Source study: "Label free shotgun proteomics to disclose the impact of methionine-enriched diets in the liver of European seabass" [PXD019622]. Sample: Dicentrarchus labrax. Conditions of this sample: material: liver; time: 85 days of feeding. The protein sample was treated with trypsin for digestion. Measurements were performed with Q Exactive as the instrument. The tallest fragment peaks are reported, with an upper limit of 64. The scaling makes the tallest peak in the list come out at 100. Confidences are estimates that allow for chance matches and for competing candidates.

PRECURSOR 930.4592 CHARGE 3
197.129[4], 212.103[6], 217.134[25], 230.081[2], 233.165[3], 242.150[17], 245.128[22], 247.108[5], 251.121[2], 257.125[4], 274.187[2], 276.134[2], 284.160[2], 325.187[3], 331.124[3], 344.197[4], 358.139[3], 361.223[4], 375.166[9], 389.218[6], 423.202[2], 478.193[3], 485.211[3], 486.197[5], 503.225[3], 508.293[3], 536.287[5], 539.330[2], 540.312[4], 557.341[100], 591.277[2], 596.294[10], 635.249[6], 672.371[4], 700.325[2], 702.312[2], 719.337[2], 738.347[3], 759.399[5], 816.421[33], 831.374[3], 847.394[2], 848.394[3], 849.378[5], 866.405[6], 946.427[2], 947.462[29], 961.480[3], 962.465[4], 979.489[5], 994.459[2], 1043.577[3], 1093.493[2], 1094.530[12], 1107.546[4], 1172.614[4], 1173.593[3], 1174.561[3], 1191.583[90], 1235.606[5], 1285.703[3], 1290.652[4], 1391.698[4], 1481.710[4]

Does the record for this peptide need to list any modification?
None to report.

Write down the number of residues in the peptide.
Residue count: 25.

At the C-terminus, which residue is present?
Arginine, written R.

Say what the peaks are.
* 197.129 = int(VP)
* 217.134 = int(PF-CO)
* 242.150 = b3
* 245.128 = int(PF)
* 257.125 = int(QQ)
* 274.187 = y2
* 284.160 = int(PSV)
* 331.124 = int(SNE)
* 344.197 = int(VPF)
* 361.223 = a4
* 389.218 = b4
* 478.193 = int(FSNE)
* 508.293 = a5
* 536.287 = b5
* 539.330 = y5-H2O
* 540.312 = y5-NH3
* 557.341 = y5
* 596.294 = y11²⁺
* 635.249 = int(PFMGSD)
* 672.371 = y6
* 759.399 = y7
* 816.421 = y8
* 848.394 = b8-H2O
* 849.378 = b8-NH3
* 866.405 = b8
* 947.462 = y9
* 961.480 = b9-H2O
* 962.465 = b9-NH3
* 979.489 = b9
* 1094.530 = y10
* 1107.546 = b10
* 1174.561 = y11-NH3
* 1191.583 = y11
* 1235.606 = b11
* 1290.652 = y12
* 1391.698 = y13
* 1481.710 = b13-H2O

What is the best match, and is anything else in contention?
GALFFSNEIQQYTVPFMGSDPSVVR
Confidence: 99%

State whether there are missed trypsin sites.
Zero.

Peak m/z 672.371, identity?
For m/z 672.371, the assignment is y6: the last 6 residues (DPSVVR), charge 1+.

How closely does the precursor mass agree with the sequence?
Error in ppm: +1.0 (calculated m/z 930.4583).